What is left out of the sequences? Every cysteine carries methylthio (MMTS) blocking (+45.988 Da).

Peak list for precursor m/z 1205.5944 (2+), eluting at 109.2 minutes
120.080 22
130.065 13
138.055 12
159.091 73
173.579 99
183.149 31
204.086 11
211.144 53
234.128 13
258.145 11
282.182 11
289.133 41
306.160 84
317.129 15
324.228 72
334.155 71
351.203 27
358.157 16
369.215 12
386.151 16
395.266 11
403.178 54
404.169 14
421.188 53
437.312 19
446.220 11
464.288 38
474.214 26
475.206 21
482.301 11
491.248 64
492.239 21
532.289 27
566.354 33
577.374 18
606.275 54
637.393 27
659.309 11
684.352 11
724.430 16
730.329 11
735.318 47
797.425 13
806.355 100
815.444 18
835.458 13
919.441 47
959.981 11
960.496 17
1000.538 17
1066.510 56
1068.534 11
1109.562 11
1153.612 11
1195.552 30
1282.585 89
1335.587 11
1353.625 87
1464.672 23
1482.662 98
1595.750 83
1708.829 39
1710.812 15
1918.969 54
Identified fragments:
| m/z | ion |
|---|---|
| 120.080 | imm. F |
| 159.091 | imm. W |
| 183.149 | internal-PL-CO |
| 211.144 | internal-PL |
| 258.145 | y2-H2O |
| 282.182 | internal-APL |
| 306.160 | a2 |
| 324.228 | internal-PLL |
| 334.155 | b2 |
| 369.215 | internal-SAPL |
| 395.266 | internal-APLL |
| 403.178 | b3-H2O |
| 421.188 | b3 |
| 437.312 | internal-PLLL |
| 474.214 | b4-H2O |
| 491.248 | y4 |
| 566.354 | internal-PLLLE |
| 606.275 | y5 |
| 637.393 | internal-PLLLEA |
| 684.352 | b6-H2O |
| 735.318 | y6 |
| 806.355 | y7 |
| 815.444 | b7 |
| 919.441 | y8 |
| 959.981 | y17^2 |
| 1066.510 | y9 |
| 1195.552 | y10 |
| 1282.585 | y11 |
| 1353.625 | y12 |
| 1482.662 | y13 |
| 1595.750 | y14 |
| 1708.829 | y15 |
| 1918.969 | y17 |
Call: WFSAPLLLEASEFLAEDSQEK
Match probability: 99%
Not ruled out: nothing close
Chemical formula: C111H164N24O36
Theoretical neutral mass: 2409.1740 Da
Precursor error: +0.1 ppm
Matched intensity: 72%
Backbone bonds with an ion: 15 of 20
Neutral mass: 2409.174 Da

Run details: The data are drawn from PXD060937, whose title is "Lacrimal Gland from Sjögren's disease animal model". The specimen is from Mus musculus. Proteins were digested with trypsin. Instrument: Orbitrap Fusion ETD, HCD.